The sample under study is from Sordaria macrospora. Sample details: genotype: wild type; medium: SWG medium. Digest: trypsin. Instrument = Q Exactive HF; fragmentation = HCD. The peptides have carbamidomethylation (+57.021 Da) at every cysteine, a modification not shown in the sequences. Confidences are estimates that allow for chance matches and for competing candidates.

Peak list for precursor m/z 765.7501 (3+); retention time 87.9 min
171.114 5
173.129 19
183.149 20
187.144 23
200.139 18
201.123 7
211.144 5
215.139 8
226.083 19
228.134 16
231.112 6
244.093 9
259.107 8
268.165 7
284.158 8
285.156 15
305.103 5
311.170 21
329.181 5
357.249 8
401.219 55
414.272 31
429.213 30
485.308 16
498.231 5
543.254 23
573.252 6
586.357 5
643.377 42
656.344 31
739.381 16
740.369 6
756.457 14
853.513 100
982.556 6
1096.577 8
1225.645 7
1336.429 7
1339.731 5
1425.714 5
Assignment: [Gln->pyro-Glu]-QFGINITISIENEPLGTAGPLK
Confidence: secure
Modifications: cyclisation to pyroglutamate on the N-terminus
Chemical formula: C104H167N25O33
Mass error: +5.5 ppm
Intensity explained: 93%
Backbone bonds with an ion: 13 of 21
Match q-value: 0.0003
From protein: Mannose-1-phosphate guanyltransferase (SMACR_07928, A0A8S8ZBS7)
Location: 70-91
Residues whose order the peaks leave open: Q1-F2, G3-I4, T7-I10, E11-N12, P20-K22
Assigned peaks:
  853.513 y9
  401.219 a4
  643.377 y7
  656.344 b6
  414.272 y4
  429.213 b4
  187.144 internal-IT-CO
  543.254 b5
  311.170 internal-NIT-H2O
  183.149 internal-PL-CO
  226.083 internal-EN-H2O
  173.129 internal-IS-CO
  200.139 internal-IN-CO
  485.308 y5
  739.381 b7-H2O
  228.134 internal-IN
  285.156 internal-GIN
  756.457 y8
  244.093 internal-EN
  259.107 b2
  357.249 y3
  215.139 internal-IT
  268.165 internal-PLG
  201.123 internal-IS
  1225.645 y12
  740.369 b7-NH3
  982.556 y10
  231.112 a2
  171.114 internal-GI
  586.357 y6
  211.144 internal-PL
  329.181 internal-NIT